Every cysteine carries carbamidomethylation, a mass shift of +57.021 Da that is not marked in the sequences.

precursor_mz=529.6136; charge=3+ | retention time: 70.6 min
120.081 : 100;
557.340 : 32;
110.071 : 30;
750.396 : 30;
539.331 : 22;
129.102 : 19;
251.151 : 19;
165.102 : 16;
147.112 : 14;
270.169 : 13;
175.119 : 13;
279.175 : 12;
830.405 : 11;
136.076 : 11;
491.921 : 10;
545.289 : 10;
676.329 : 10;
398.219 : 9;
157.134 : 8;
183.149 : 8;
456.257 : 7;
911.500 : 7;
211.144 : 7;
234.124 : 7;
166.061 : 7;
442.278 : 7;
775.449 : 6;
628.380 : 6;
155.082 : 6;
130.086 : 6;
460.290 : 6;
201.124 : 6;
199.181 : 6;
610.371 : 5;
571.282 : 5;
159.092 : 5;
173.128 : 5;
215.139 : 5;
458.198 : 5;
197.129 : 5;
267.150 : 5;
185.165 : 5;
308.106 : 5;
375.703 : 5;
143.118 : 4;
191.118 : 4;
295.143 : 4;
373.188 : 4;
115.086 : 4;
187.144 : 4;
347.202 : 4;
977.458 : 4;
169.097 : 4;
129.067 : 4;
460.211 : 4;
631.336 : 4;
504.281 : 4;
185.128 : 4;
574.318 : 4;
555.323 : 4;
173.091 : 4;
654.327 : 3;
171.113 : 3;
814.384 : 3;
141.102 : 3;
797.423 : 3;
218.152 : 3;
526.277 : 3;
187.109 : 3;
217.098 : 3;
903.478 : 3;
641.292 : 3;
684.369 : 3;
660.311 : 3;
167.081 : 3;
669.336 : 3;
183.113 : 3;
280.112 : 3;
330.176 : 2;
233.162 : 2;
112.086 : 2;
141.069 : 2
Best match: unknown

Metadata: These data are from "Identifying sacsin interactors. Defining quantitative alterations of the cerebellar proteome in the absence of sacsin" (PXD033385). The study's record names Homo sapiens and Mus musculus. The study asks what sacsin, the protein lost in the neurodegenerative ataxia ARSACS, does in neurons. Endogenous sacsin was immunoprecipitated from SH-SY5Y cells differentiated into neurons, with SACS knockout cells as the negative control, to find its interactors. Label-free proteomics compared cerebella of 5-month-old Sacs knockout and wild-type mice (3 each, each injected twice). Sample conditions: strain: C57BL/6; material: cerebellum; genotype: wild type; extract: whole tissue lysate (8 M urea); method: Orbitrap Exploris 480. Proteins were cut into peptides with trypsin. MS2 fragmentation method: HCD.